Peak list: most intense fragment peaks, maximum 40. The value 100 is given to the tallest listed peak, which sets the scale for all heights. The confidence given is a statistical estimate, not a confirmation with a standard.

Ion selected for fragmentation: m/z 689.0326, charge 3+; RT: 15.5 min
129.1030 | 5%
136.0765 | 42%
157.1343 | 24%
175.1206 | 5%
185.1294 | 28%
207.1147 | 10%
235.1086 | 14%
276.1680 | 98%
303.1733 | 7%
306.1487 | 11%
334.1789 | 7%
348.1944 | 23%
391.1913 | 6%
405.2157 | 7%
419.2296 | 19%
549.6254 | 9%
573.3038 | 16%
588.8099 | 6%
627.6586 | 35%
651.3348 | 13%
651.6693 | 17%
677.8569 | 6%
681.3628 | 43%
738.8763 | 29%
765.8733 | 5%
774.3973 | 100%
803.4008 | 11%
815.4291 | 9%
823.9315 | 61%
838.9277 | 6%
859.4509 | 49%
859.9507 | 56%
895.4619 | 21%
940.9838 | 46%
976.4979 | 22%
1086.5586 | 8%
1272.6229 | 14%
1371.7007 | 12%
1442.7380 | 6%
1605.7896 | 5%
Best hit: IAYAVADGKVQVSRTDDTR
ID confidence: almost certain
Also possible: -
PTMs: none | Monoisotopic mass: 2064.0600 Da | Mass error: +7.7 ppm | Matched intensity: 89% | Bonds covered: 11 of 18 | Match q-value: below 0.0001 | Protein match: Large ribosomal subunit protein uL6 (rplF, A0A4P6HSQ8)
Fragment assignments: Y immonium 136.0765, a2 157.1343, y1 175.1206, b2 185.1294, int. AY-CO 207.1147, int. AY 235.1086, y2 276.1680, int. AYA 306.1487, int. YAV 334.1789, b3 348.1944, y3 391.1913, int. AYAV 405.2157, b4 419.2296, y16+++ 573.3038, y10++ 588.8099, y17+++ 627.6586, y18+++ 651.3348, y18+++ isotope 651.6693, y12++ 681.3628, y13++ 738.8763, y14-NH3++ 765.8733, y14++ 774.3973, y15++ 823.9315, y16++ 859.4509, y16++ isotope 859.9507, b17++ 895.4619, y17++ 940.9838, y18++ 976.4979

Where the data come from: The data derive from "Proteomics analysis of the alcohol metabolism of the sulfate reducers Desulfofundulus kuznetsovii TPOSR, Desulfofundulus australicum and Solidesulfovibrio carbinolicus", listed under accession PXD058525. The sample: material: cells; genotype: wild type; treatment: electron donor: ethanol; dose: 20 mM; medium: sulfate basal medium with cobalt and vitamin B12; time: mid-exponential phase. Proteins were digested with trypsin. Instrument: Orbitrap Exploris 480 (fragmentation by HCD).